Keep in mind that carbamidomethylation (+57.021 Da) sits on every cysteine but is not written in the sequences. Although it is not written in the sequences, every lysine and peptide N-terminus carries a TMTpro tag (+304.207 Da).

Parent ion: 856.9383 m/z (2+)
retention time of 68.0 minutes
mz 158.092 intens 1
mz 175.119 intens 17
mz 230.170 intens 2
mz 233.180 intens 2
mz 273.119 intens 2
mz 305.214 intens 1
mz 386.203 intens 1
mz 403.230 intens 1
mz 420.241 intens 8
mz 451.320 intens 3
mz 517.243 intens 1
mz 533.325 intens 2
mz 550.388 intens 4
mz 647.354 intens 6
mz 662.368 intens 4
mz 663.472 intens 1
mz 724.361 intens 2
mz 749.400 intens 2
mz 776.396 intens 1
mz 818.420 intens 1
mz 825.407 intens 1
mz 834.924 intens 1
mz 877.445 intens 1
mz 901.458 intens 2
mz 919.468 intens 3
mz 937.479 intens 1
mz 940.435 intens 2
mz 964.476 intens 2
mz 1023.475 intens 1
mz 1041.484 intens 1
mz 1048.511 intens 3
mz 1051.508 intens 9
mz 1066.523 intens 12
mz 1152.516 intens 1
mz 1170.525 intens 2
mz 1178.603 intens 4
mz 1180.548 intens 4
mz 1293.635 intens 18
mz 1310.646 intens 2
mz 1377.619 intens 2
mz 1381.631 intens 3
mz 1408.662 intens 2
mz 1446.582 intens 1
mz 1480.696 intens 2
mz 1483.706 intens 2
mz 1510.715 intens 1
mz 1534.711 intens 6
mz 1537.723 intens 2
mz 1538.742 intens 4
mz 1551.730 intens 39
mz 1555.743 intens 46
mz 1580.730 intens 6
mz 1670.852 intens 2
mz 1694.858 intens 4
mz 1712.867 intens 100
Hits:
#1 DIESSTEIMLDR, probability 99%
Modified residues: only the fixed ones
Elemental formula: C65[13C]7H122N16[15N]2O27S
Mass error: -0.2 ppm
Share of listed intensity explained: 57%
Neutral mass: 1711.862 Da
Stretches of unproven order: I8-M9, L10-D11
Peaks accounted for:
* 175.119 = y1
* 403.230 = y3
* 647.354 = y5
* 776.396 = y6
* 877.445 = y7
* 964.476 = y8
* 1051.508 = y9
* 1180.548 = y10
* 1293.635 = y11
* 420.241 = b1
* 533.325 = b2
* 662.368 = b3
* 749.400 = b4
* 937.479 = b6
* 1066.523 = b7
* 1310.646 = b9
* 158.092 = y1-NH3
* 273.119 = y2-NH3
* 386.203 = y3-NH3
* 517.243 = y4-NH3
* 818.420 = b5-H2O
* 919.468 = b6-H2O
* 1048.511 = b7-H2O
* 1712.867 = prec
* 305.214 = tag ion

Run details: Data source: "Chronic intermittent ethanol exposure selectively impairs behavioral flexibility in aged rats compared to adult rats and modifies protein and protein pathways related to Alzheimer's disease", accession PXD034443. Sample source (organism): Rattus norvegicus. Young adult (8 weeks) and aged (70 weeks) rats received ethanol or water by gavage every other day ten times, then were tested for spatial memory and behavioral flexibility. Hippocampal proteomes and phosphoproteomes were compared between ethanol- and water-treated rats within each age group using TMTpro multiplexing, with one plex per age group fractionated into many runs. Conditions of this sample: material: hippocampus; time: aged (70 weeks old at start); tmt mix: ethanol gavage and water gavage rats; fraction: 10. Protease: trypsin. Note that the instrument was Q Exactive HF.